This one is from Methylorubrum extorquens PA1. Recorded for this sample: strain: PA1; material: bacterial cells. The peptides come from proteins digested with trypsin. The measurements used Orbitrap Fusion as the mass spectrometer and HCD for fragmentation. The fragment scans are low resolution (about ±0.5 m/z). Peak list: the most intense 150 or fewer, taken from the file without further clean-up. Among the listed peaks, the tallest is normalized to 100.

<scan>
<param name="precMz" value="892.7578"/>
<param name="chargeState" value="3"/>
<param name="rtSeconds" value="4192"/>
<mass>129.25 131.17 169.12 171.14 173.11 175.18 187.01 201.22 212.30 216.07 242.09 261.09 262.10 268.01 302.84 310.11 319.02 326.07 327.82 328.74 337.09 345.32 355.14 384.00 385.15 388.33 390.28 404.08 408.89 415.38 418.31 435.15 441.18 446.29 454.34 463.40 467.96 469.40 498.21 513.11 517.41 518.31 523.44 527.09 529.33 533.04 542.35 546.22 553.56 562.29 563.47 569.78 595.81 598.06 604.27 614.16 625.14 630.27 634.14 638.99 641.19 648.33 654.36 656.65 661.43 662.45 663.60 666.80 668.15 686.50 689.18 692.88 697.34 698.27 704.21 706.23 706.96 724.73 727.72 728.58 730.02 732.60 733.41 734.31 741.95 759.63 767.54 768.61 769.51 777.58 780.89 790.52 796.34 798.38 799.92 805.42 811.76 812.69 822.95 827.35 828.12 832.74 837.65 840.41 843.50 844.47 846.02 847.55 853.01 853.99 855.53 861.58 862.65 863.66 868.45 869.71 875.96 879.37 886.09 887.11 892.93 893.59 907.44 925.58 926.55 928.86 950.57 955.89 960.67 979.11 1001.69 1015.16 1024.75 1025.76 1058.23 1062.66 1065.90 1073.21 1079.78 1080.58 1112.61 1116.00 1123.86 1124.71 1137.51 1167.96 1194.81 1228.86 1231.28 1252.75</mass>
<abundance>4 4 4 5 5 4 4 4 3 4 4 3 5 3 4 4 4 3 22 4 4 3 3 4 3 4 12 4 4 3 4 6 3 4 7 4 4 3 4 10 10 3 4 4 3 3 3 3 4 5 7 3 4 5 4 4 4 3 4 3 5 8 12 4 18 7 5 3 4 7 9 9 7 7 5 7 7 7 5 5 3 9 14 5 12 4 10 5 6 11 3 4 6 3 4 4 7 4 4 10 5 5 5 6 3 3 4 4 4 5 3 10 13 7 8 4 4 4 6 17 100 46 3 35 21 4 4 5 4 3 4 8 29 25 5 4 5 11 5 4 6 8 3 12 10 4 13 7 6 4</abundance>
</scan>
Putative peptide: SAGGMEDMKGDMGGSAAVVGTLHALASR (confidence 0.99)
Molecular formula: C108H182N34O39S3
Calculated monoisotopic mass: 2675.2466 Da
Error: +1.9 ppm
Backbone bonds with an ion: 13 of 27
Protein match: Probable cytosol aminopeptidase (pepA, A9VXD6)
Order not fixed by the main ion series: S1-G3, G4-D7, G10-A16, G20-T21, L25-S27
Ions assigned: [(175.18, "y1"), (446.29, "y4"), (517.41, "y5"), (654.36, "y6"), (327.82, "y6 2+"), (767.54, "y7"), (925.58, "y9"), (1024.75, "y10"), (1194.81, "y12"), (1015.16, "y21 2+"), (1231.28, "y25 2+"), (648.33, "b7"), (390.28, "b8 2+"), (907.44, "b9"), (741.95, "b16 2+"), (777.58, "b17 2+"), (630.27, "b7-H2O"), (131.17, "a2"), (887.11, "p-H2O 3+"), (518.31, "y5 isotope"), (768.61, "y7 isotope"), (926.55, "y9 isotope")]